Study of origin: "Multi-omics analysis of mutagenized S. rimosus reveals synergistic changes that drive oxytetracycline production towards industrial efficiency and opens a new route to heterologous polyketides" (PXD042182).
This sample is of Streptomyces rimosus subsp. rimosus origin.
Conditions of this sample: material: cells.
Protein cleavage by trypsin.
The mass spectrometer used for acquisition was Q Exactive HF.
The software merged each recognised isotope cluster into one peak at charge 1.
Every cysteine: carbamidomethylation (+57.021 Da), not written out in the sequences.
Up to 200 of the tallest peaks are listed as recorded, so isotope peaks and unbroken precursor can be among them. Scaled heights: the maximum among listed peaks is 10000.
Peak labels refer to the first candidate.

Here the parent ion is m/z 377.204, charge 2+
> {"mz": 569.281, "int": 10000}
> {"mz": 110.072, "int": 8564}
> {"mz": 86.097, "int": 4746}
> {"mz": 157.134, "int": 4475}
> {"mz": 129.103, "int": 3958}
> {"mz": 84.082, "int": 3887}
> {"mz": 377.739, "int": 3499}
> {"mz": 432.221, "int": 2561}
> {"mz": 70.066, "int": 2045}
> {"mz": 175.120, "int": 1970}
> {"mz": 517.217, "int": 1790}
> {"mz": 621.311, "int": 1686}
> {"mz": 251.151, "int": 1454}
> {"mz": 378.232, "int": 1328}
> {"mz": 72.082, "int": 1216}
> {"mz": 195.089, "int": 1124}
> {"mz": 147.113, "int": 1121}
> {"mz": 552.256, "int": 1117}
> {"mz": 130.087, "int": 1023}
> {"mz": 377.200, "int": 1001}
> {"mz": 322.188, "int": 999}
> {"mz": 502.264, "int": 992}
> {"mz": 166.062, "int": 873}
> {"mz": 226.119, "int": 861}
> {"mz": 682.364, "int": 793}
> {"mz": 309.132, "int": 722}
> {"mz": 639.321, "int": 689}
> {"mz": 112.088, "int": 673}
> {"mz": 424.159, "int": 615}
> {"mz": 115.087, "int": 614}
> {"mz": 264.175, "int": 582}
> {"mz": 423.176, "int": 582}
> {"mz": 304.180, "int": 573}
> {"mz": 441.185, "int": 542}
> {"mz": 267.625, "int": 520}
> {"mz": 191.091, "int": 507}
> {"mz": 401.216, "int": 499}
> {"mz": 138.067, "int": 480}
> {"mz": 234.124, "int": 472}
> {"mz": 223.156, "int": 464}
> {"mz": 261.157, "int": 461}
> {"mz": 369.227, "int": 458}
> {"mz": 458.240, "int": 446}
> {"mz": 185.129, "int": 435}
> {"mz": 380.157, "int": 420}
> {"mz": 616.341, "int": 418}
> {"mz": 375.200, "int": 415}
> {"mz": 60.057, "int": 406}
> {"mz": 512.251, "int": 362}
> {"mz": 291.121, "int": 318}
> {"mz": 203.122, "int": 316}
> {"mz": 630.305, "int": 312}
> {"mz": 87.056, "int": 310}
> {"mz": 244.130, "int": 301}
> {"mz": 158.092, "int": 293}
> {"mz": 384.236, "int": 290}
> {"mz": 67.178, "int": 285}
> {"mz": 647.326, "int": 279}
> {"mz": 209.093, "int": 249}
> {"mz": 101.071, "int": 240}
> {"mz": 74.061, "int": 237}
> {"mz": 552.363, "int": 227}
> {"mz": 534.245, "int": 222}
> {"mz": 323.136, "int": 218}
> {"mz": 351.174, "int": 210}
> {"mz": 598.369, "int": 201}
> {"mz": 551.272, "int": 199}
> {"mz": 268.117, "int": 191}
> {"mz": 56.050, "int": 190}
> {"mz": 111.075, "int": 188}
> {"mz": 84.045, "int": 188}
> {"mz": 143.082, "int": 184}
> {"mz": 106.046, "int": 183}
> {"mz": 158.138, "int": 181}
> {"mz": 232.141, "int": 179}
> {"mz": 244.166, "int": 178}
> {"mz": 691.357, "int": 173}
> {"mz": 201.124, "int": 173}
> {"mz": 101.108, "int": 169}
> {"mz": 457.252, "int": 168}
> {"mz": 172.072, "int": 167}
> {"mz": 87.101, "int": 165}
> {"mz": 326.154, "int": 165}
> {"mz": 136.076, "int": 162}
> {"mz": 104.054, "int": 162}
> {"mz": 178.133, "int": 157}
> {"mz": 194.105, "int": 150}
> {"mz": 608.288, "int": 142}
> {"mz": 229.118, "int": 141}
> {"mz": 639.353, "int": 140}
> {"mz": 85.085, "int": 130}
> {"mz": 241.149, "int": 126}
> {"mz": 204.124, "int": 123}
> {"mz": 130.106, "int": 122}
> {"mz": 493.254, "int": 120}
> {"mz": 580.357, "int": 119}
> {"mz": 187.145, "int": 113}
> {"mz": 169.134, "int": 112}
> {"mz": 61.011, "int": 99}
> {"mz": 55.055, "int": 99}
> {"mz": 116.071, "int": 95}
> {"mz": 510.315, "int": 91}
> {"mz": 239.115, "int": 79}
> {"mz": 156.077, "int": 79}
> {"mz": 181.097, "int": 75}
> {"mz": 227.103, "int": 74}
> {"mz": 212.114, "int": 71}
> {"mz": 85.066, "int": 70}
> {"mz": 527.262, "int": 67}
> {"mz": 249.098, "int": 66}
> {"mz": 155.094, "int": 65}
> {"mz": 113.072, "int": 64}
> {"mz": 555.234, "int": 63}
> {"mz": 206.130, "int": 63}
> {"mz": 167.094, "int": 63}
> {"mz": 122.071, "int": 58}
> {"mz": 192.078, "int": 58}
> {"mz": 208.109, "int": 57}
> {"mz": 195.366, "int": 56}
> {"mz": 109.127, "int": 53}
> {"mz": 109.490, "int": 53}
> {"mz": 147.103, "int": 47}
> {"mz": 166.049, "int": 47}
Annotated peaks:
y5 569.281
immonium H 110.072
immonium L/I 86.097
a2 157.134
y1-H2O 129.103
immonium K-NH3 84.082
y4 432.221
int. LH 251.151
int. HG 195.089
y1 147.113
y5-NH3 552.256
y1-NH3 130.087
b3 322.188
y6 682.364
int. HGN 309.132
int. HGNN 423.176
b3-H2O 304.180
int. LH-CO 223.156
y2 261.157
b2 185.129
y3 375.200
immonium N 87.056
y2-NH3 244.130
immonium H iso1 111.075
a2 iso1 158.138
immonium K 101.108
int. GN 172.072
immonium L/I iso1 87.101
immonium K-NH3 iso1 85.085
y1-H2O iso1 130.106
b5 493.254
int. HG-CO 167.094
Peptide: ALHGNNK (firm, 99%)
Molecular formula: C31H52N12O10
Monoisotopic mass: 752.3929 Da
Intensity explained: 59%
Bonds covered: 6 of 6
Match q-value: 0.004
Organism: Streptomyces rimosus
Observed mass: 752.393 Da
Order not shown by the fragments: none